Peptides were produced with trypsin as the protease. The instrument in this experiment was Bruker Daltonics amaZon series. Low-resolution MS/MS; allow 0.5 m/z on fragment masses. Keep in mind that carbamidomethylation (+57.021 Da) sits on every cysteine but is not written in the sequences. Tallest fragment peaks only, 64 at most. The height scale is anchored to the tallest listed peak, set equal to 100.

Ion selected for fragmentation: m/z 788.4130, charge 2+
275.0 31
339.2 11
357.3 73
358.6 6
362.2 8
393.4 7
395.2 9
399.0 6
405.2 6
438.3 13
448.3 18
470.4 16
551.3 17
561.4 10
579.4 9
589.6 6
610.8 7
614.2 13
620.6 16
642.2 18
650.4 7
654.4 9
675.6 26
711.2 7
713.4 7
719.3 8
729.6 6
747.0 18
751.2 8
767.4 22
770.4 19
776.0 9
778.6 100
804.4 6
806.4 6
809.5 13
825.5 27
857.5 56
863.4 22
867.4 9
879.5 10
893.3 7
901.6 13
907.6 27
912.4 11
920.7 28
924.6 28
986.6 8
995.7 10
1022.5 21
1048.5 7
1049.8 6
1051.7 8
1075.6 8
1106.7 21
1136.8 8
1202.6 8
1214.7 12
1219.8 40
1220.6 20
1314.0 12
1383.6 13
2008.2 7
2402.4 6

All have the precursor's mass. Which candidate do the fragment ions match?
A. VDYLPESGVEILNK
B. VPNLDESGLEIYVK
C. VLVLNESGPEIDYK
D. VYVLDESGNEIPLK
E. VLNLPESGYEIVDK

It is D, VYVLDESGNEIPLK.

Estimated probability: 99%
Peak annotations:
339.2	y3-H2O
357.3	y3
362.2	b3
470.4	y4
551.3	y10++
713.4	y6
719.3	b6
770.4	y7
806.4	b7
857.5	y8
863.4	b8
986.6	y9
1202.6	b11-NH3
1214.7	y11
1219.8	b11
1220.6	b11 13C